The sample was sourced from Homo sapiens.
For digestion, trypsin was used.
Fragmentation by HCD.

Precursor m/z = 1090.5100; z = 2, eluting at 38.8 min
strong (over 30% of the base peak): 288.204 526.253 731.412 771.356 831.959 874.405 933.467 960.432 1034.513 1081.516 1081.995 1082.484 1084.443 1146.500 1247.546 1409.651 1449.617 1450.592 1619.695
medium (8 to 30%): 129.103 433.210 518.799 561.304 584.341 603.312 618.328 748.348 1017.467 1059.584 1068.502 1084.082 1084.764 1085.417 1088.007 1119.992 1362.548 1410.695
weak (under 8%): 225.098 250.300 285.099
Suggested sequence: FLGDKGLSDTPYDSSASYEK (prob. 99%)
Modifications: none
Theoretical neutral mass: 2178.9957 Da
Precursor mass error: +4.5 ppm
Bonds covered: 10 of 19
Taxon: Homo sapiens
Neutral mass: 2179.005 Da
Order not shown by the fragments: F1-L2, G3-D4, S8-D9, P11-D13, S14-A16, S17-E19
Labelled peaks: 771.356 (y7), 1081.516 (precursor-H2O^2), 1081.995 (precursor-NH3^2), 933.467 (b9), 1034.513 (b10), 731.412 (b7), 1247.546 (y11), 1146.500 (y10), 960.432 (y18^2), 1619.695 (y15), 1449.617 (y13), 1409.651 (b13), 874.405 (y16^2), 526.253 (y4), 1017.467 (b19^2), 561.304 (b5), 129.103 (y1-H2O), 618.328 (b6), 433.210 (b4)